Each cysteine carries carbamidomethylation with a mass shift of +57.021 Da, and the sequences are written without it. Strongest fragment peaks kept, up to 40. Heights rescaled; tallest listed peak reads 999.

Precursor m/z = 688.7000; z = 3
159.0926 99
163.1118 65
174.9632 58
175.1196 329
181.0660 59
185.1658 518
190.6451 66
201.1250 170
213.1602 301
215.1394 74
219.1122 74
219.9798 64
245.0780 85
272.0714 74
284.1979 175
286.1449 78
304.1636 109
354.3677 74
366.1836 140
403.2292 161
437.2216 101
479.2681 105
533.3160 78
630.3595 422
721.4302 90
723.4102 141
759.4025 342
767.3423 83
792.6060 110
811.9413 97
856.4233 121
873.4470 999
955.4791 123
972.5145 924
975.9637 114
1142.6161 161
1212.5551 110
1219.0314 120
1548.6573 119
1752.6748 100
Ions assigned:
y1 +R: 175.1196
y2 +E: 304.1636
y3 +V: 403.2292
y5 +NL: 630.3595
y6 +E: 759.4025
y7 +N: 873.4470
y7(2+): 437.2216
y8 +V: 972.5145
y10 +GI: 1142.6161
b2 +VL: 213.1602
b3 +A: 284.1979
y7-NH3: 856.4233
y8-NH3: 955.4791
a2: 185.1658
int(AF): 219.1122
int(AFF): 366.1836
int(LAFF): 479.2681
First choice: VLAFFAASDGIVNENLVER
How sure: very high, 99%
Molecular formula: C93H146N24O29 | Mass error: +4.6 ppm | Bonds covered: 10 of 18 | Protein: Ribonucleoside-diphosphate reductase subunit M2 (RRM2, P31350) | Protein's organism: Homo sapiens | Neutral mass: 2063.078 Da | Residues the ladder does not order: V1-L2, F4-D9, G10-I11, N15-L16

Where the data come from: Material from Homo sapiens was analysed. Experimental condition: material: cultured cells; fraction: HILIC fraction 07. Which fragmentation method? HCD.